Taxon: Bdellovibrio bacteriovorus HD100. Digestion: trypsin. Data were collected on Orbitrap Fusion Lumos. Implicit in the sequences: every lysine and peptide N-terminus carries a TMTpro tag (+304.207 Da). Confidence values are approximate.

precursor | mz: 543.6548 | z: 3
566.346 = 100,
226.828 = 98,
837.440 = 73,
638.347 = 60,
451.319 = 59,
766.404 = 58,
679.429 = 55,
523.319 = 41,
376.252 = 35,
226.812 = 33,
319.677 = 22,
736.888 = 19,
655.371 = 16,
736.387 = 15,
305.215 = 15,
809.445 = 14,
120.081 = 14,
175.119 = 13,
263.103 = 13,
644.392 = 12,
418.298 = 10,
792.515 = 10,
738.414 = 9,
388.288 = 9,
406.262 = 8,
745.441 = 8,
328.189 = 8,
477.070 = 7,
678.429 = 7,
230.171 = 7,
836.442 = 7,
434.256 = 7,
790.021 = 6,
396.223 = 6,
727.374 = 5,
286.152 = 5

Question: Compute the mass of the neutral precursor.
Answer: Take the m/z, subtract 1.00728, multiply what remains by 3, and you get 1627.943 Da.

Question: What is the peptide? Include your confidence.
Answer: AFDQAIIDK
Confidence in the match: firm

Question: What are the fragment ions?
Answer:
immonium F 120.08
internal-FD 263.10
whole tag 305.22
b1 376.25
y1 451.32
b2 523.32
y2 566.35
b3 638.35
y3 679.43
a4 738.41
b4 766.40
y4 792.52
a5 809.45
b5 837.44

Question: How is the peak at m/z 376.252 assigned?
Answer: m/z 376.252 = b1; the first residue (A), charge 1+.